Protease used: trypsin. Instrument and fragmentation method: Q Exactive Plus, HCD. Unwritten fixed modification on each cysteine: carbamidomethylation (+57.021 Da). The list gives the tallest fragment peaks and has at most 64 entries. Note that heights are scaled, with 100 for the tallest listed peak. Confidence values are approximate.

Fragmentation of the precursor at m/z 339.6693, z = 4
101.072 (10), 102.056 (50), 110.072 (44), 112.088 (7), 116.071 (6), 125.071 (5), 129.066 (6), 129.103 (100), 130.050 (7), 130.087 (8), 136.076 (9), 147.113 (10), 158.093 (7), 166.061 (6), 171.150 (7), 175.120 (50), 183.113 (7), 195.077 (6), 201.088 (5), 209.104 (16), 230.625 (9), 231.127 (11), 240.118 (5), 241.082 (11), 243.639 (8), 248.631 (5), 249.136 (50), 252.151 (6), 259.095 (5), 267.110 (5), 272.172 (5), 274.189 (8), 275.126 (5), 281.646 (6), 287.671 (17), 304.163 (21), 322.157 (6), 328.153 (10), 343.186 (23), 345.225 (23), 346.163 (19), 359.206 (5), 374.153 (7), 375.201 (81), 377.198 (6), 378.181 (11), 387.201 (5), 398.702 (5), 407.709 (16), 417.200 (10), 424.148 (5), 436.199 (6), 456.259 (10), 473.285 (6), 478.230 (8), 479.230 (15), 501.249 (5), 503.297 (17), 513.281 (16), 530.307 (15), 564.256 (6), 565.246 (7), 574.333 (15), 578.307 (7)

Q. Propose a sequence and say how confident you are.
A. KHEEEEAKAER (prob. 0.99)

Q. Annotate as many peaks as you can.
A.
102.056 → immonium E
110.072 → immonium H
112.088 → immonium R-17
125.071 → b2-17^2
158.093 → y1-17
175.120 → y1
201.088 → internal EA
241.082 → internal EE-18
243.639 → y4-17^2
249.136 → b2-17
252.151 → y4^2
259.095 → internal EE
267.110 → internal HE
287.671 → y5^2
304.163 → y2
343.186 → y6-18^2
375.201 → y3
377.198 → b3-18
378.181 → b3-17
407.709 → y7-18^2
503.297 → y4
574.333 → y5

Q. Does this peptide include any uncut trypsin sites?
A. No cut occurred after K1 and K8, so the count is 2.